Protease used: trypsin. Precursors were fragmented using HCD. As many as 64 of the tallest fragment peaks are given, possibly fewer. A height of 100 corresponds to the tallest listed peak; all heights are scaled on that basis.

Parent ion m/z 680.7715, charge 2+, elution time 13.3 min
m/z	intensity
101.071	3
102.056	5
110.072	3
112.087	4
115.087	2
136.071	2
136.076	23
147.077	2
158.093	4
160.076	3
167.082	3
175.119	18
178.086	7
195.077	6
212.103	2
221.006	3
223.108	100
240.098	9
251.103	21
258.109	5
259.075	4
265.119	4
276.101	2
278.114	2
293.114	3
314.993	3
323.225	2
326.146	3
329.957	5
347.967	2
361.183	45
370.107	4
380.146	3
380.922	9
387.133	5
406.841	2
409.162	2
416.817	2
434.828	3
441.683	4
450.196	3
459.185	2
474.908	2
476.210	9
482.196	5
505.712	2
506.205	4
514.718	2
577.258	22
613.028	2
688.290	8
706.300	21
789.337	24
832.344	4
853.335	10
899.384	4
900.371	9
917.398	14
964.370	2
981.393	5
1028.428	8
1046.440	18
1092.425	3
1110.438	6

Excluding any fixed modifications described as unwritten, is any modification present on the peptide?
The answer is yes: oxidation on M5.

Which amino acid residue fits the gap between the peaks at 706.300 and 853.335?
Subtraction gives 147.035, which matches the residue mass of methionine (M) with oxidation (147.035).

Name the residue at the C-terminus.
Arginine (R).

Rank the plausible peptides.
1. SYEQM[Oxidation]ETDGER (prob. 0.99)

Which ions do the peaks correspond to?
y1 at 175.119; y3 at 361.183; y4 at 476.210; y5 at 577.258; y6 at 706.300; y7 at 853.335; y8 at 981.393; y9 at 1110.438; b2 at 251.103; b3 at 380.146; y1-NH3 at 158.093; y4-NH3 at 459.185; y6-H2O at 688.290; y7-CH4SO at 789.337; y8-CH4SO at 917.398; y8-NH3 at 964.370; y8-H2O²⁺ at 482.196; y9-CH4SO at 1046.440; y9-H2O at 1092.425; a2 at 223.108; internal EQ-H2O at 240.098; internal EQ at 258.109; internal YE-CO at 265.119; internal QM[Oxidation] at 276.101; internal YE at 293.114; imm(Q) at 101.071; imm(E) at 102.056; imm(R-NH3) at 112.087; imm(Y) at 136.076